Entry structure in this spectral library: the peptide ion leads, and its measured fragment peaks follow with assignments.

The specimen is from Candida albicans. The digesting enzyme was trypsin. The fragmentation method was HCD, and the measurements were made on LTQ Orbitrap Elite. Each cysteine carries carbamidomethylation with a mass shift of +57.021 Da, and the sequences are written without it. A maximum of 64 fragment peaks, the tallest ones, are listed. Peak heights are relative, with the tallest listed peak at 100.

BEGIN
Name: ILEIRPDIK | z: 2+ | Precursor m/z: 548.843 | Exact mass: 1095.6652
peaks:
	101.0720; 3
	102.0557; 3 = imm. E
	110.0723; 16
	120.0816; 29
	129.1031; 34 = y1-18
	130.0661; 6
	130.0871; 19 = y1-17
	132.0814; 3
	136.0765; 12
	141.0669; 3
	143.1186; 7
	147.1136; 36 = y1
	159.0924; 13
	170.0610; 6
	171.1137; 2
	175.1198; 11
	185.0936; 3
	199.1091; 3
	199.1816; 38 = a2
	213.0882; 4
	215.1402; 2
	223.1566; 4
	227.1040; 4
	227.1764; 14 = b2
	233.1661; 49
	234.1662; 3
	242.1883; 4 = y2-18
	243.1346; 3
	244.1667; 4
	248.1613; 3
	249.1614; 3
	251.1510; 5
	255.1463; 5
	258.1454; 3
	260.1983; 34 = y2
	261.1611; 40
	272.1731; 100
	290.1337; 2
	356.2203; 4 = b3
	364.1714; 4
	399.2358; 3 = int EIR
	456.1749; 19
	472.2776; 2 = y4
	482.2749; 7 = int IRPD
	492.3002; 6 = y8(2+)
	569.2583; 3
	611.3175; 7
	625.4043; 3 = b5
	628.3809; 3 = y5
	630.2894; 3
	724.4036; 13
	727.3401; 37
	741.4653; 14 = y6
	742.4509; 4
	765.4974; 3
	837.4874; 43 = b7
	840.4200; 11
	852.4957; 6 = y7-18
	855.4995; 3
	870.5083; 37 = y7
	928.4479; 2
	950.5800; 3 = b8
	983.5946; 23 = y8
	987.4845; 3
END
Chance of being right: 99%

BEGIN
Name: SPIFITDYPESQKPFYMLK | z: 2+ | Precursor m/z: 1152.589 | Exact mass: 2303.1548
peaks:
	110.0724; 9
	120.0815; 24 = imm. F
	129.1032; 26 = y1-18
	136.0765; 29 = imm. Y
	147.1143; 19 = y1
	157.0983; 24 = a2
	171.1149; 9
	175.1198; 24
	183.1507; 18 = int PI-28
	185.0933; 43 = b2
	199.1832; 13
	211.1458; 24 = int PI
	227.1777; 10
	233.1670; 14 = int IF-28
	244.1691; 10
	245.1319; 11 = int PF
	248.1633; 12
	261.1626; 17 = int IF
	278.1165; 8
	280.1674; 22 = b3-18
	298.1779; 67 = b3
	358.2149; 24 = int PIF
	369.1421; 8
	387.1561; 9
	387.2042; 26
	391.2425; 12 = y3
	408.1966; 15 = int PFY
	417.2538; 26 = a4
	442.1975; 9 = int PESQ
	445.2475; 100 = b4
	500.2929; 9
	524.3138; 13
	530.3427; 17
	539.2371; 9 = int PFYM
	558.3327; 25 = b5
	570.2853; 20
	596.2723; 10
	734.4517; 40
	774.4086; 20 = b7
	776.4021; 9
	798.4271; 61 = y6
	814.4145; 9
	926.5226; 13 = y7
	937.4793; 8 = b8
	946.5471; 13
	977.4928; 8
	1108.5286; 13
	1141.6201; 11 = y9
	1142.6074; 13
	1162.6545; 11
	1291.7059; 13
	1367.7219; 61 = y11
	1419.7545; 13
	1438.6553; 9
	1516.7234; 9
	1517.7476; 9
	1530.7909; 27
	1600.8430; 20
	1640.9081; 10
	1645.8029; 15 = y13
	1646.8210; 19
	1647.7866; 9
	1746.8521; 34 = y14
	1860.9391; 14
END
Chance of being right: 99%

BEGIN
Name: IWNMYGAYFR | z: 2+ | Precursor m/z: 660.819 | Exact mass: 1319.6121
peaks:
	101.0720; 22
	102.0561; 18
	104.0538; 9 = imm. M
	110.0723; 45
	120.0818; 100 = imm. F
	129.1033; 29
	130.0658; 9
	130.0872; 15
	132.0818; 8
	136.0766; 48 = imm. Y
	141.1031; 39
	143.1190; 9
	147.1138; 24
	156.0778; 14
	158.0938; 8 = y1-17
	159.0925; 20 = imm. W
	169.0985; 8
	171.1141; 10
	173.1295; 8
	175.1202; 22 = y1
	185.0932; 20
	185.1296; 8
	185.1656; 9
	186.1244; 15
	187.1450; 13
	197.1302; 8
	199.1817; 17
	201.1249; 14
	203.0678; 8
	203.1192; 17
	213.0884; 26
	214.1202; 10
	215.1404; 16
	219.1506; 7
	227.1761; 8
	231.1153; 8
	235.1081; 11
	249.1252; 10
	251.1225; 9
	263.1043; 14
	270.1103; 10
	272.1782; 15 = a2
	284.1270; 22
	300.1703; 10 = b2
	301.1300; 7
	302.1358; 11
	322.1878; 10 = y2
	392.1472; 9
	414.2165; 7 = b3
	505.2804; 8
	538.2653; 9
	613.3162; 15 = y5
	651.3521; 12
	662.8466; 7
	695.3414; 8
	764.4325; 11
	776.3765; 17 = y6
	851.4438; 12
	854.3704; 8
	907.4175; 10 = y7
	922.4866; 13
	1011.5266; 9
	1021.4553; 26 = y8
	1023.4889; 12
END
Chance of being right: 99%

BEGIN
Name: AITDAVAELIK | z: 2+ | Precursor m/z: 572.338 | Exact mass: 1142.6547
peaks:
	101.0721; 4
	102.0558; 3 = imm. E
	103.0552; 4
	110.0723; 4
	120.0817; 100
	129.1032; 12 = y1-18
	130.0873; 6 = y1-17
	136.0765; 8
	143.1191; 2
	145.0981; 10
	147.1137; 12 = y1
	157.1345; 50 = a2
	159.0924; 3
	171.1136; 3
	173.0932; 5
	173.1290; 2
	175.1201; 3
	185.1297; 14 = b2
	189.0880; 3
	199.1814; 4
	201.0882; 3
	207.1144; 5
	215.1411; 4
	217.0823; 9
	219.1505; 41
	233.1655; 5
	234.1251; 4
	235.1083; 6
	242.1519; 3 = int AVA
	243.1349; 3
	244.1660; 4
	247.1454; 8
	248.1635; 8
	260.1989; 4 = y2
	261.1618; 4
	262.1201; 16
	288.1203; 8 = int TDA
	300.1563; 3 = int VAE
	314.1732; 4 = int AEL
	348.1938; 3
	359.1952; 9
	373.2843; 4 = y3
	375.2049; 3
	377.2047; 5
	387.1907; 3 = int TDAV
	409.1897; 10
	413.2454; 3 = int VAEL
	490.2891; 5
	502.3292; 3 = y4
	541.8219; 2
	587.2706; 4
	602.3319; 6
	637.3577; 4
	672.4388; 4 = y6
	700.3536; 3
	715.4142; 3
	743.4731; 7 = y7
	751.4025; 5
	771.4036; 2 = b8
	858.4993; 5 = y8
	885.4417; 2
	898.4711; 15
	959.5452; 12 = y9
	1082.6442; 3
END
Chance of being right: 99%

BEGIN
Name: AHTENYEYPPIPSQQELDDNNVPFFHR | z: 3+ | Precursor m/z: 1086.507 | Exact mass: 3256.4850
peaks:
	101.0721; 8 = imm. Q
	110.0722; 17 = imm. H
	136.0765; 23 = imm. Y
	136.0879; 5
	166.0618; 5
	175.1200; 26 = y1
	181.1094; 5 = a2
	183.1501; 6
	192.0779; 11
	209.1048; 42 = b2
	239.1153; 6 = int HT
	280.2032; 7
	292.1409; 5 = b3-18
	295.1409; 8 = int PSQ-18
	308.1986; 18 = int PPI
	310.1525; 14 = b3
	312.1807; 17 = y2
	313.1522; 9 = int PSQ
	330.1800; 6
	439.1958; 8 = b4
	441.2119; 12 = int PSQQ
	459.2496; 11 = y3
	504.7107; 6 = b8(2+)
	536.2150; 5 = b5-17
	553.2390; 16 = b5
	570.2562; 14 = int PSQQE
	606.3214; 6 = y4
	686.3474; 7 = y5-17
	698.2964; 6 = b6-18
	703.3718; 100 = y5
	716.3046; 16 = b6
	798.3643; 7
	802.4424; 10 = y6
	827.3351; 7 = b7-18
	828.3310; 8 = b7-18+i
	845.3470; 44 = b7
	877.4450; 5
	913.3948; 6
	916.4828; 9 = y7
	963.4483; 11 = y16-17(2+)
	971.9599; 29 = y16(2+)
	973.4409; 6
	980.4196; 15 = a8
	990.3902; 16
	1008.4116; 81 = b8
	1030.5319; 19 = y8
	1088.6078; 12
	1105.4651; 6 = b9
	1117.0437; 11 = y19-17(2+)
	1125.5599; 52 = y19(2+)
	1145.5573; 17 = y9
	1220.5782; 5
	1240.5548; 6
	1260.5839; 17 = y10
	1297.5942; 6 = b11-18
	1298.5750; 5 = b11-17
	1315.6049; 26 = b11
	1373.6777; 14 = y11
	1502.7076; 11 = y12
	1548.7251; 5
	1630.7452; 5
	1942.9336; 18 = y16
	1943.9196; 26
	1944.8904; 16
END
Chance of being right: 99%